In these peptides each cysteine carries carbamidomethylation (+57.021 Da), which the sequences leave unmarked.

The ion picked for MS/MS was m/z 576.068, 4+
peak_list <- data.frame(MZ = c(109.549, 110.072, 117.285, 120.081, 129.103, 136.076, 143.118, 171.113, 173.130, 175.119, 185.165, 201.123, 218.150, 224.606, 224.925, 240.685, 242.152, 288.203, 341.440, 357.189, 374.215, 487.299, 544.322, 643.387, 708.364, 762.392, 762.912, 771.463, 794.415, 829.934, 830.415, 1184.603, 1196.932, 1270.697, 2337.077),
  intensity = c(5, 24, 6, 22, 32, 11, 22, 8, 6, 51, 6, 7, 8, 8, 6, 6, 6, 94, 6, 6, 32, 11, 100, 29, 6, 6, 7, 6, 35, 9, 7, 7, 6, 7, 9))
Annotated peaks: 175.119 y1, 374.215 y3, 487.299 y4, 544.322 y5, 643.387 y6, 171.113 b2, 794.415 b16^2, 829.934 b17^2, 357.189 y3-NH3, 143.118 a2, 242.152 VAA internal, 120.081 F immonium
Matches: {"VAM[Oxidation]GAFDKTRPVVAAGAVGLAQR": "fairly confident, 90%"}
Modifications: oxidation on M3; Chemical formula: C100H169N31O29S; Calculated mass: 2300.2423 Da; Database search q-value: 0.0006; Protein match: Medium-chain specific acyl-CoA dehydrogenase, mitochondrial (ACADM, P11310); Residues: 272-294; Neutral mass: 2300.243 Da

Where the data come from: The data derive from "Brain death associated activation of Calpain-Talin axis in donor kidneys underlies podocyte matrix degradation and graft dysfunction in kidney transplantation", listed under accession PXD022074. The origin of the sample is Homo sapiens. The sample: run type: fraction series; material: kidney cortex biopsy, pooled; fraction: gel slice 15. The enzyme used for digestion was trypsin. The instrument used was Q Exactive HF.